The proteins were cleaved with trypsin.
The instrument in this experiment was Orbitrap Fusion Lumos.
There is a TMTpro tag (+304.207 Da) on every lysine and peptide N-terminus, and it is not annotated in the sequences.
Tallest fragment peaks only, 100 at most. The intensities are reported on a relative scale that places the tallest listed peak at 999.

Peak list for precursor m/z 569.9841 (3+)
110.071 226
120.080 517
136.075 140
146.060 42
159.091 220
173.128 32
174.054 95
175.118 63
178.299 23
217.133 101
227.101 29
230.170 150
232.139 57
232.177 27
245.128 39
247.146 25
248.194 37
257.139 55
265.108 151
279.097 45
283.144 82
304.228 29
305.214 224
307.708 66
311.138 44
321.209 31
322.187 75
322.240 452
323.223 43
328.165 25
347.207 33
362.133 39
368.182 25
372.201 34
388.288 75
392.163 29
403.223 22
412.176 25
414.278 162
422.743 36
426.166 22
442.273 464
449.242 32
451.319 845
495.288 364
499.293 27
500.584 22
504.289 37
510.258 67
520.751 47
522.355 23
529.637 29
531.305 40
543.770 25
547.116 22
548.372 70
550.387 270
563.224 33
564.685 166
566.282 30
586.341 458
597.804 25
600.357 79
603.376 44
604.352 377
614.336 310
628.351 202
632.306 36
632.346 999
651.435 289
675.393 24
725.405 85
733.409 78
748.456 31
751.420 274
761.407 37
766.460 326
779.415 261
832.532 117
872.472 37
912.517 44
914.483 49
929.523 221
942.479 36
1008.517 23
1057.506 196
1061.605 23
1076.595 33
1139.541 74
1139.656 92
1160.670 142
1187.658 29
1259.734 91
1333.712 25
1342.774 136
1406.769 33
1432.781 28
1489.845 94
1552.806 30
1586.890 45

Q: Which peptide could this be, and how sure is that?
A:
1. W[Trp->Kynurenin]HFYDTVK, probability 0.90

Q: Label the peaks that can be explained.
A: {"451.32": "y1", "550.39": "y2", "651.44": "y3", "766.46": "y4", "929.52": "y5", "1076.60": "y6", "495.29": "b1", "632.35": "b2", "779.42": "b3", "942.48": "b4", "1057.51": "b5", "748.46": "y4-H2O", "614.34": "b2-H2O", "761.41": "b3-H2O", "604.35": "a2", "751.42": "a3", "914.48": "a4", "279.10": "internal YD", "283.14": "internal FY-CO", "311.14": "internal FY", "426.17": "internal FYD", "563.22": "internal HFYD", "110.07": "immonium H", "120.08": "immonium F", "136.08": "immonium Y", "159.09": "immonium W", "305.21": "tag ion"}

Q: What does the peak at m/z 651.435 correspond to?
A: The m/z 651.435 peak is y3, meaning the last 3 residues (TVK), charge 1+.